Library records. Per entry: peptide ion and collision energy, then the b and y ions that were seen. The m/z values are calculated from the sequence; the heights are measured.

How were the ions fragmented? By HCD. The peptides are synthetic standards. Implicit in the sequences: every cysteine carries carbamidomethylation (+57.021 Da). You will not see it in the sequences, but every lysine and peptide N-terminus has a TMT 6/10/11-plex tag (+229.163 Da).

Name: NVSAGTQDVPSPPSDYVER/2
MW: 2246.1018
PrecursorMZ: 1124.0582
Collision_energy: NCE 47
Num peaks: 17
175.119 43 y1
304.162 5 y2
344.213 100 b1
403.230 4 y3
443.282 30 b2
530.314 27 b3
566.293 35 y4
601.351 10 b4
658.372 10 b5
681.320 2 y5
759.420 3 b6
865.405 2 y7
887.478 1 b7
962.458 3 y8
1002.505 9 b8
1146.543 2 y10
1245.611 2 y11

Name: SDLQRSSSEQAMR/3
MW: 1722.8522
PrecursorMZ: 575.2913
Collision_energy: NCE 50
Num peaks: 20
175.119 53 y1
306.159 7 y2
317.202 11 b1
377.197 8 y3
415.240 3 b5++
432.229 100 b2
458.756 1 b6++
505.255 12 y4
545.313 23 b3
545.788 5 b8++
610.309 13 b9++
634.298 6 y5
646.822 3 y11++
673.372 11 b4
674.339 8 b10++
704.336 1 y12++
721.330 7 y6
775.378 1 b12++
808.362 8 y7
895.394 13 y8

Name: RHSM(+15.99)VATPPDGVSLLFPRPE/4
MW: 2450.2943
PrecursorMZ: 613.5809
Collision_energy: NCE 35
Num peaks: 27
245.113 13 y2
249.637 3 y4++
323.171 6 y5++
343.522 2 b7+++
386.271 3 b1
401.214 8 y3
428.737 2 b5++
464.255 11 b6++
465.573 9 b11+++
498.267 84 y4
514.779 75 b7++
523.330 4 b2
527.607 10 b13+++
563.305 5 b8++
645.336 100 y5
669.345 47 b10++
697.856 97 b11++
736.403 3 b18+++
747.390 14 b12++
758.420 78 y6
790.906 24 b13++
847.448 5 b14++
847.959 5 y16++
871.504 19 y7
927.503 4 b6
958.536 33 y8
1028.551 18 b7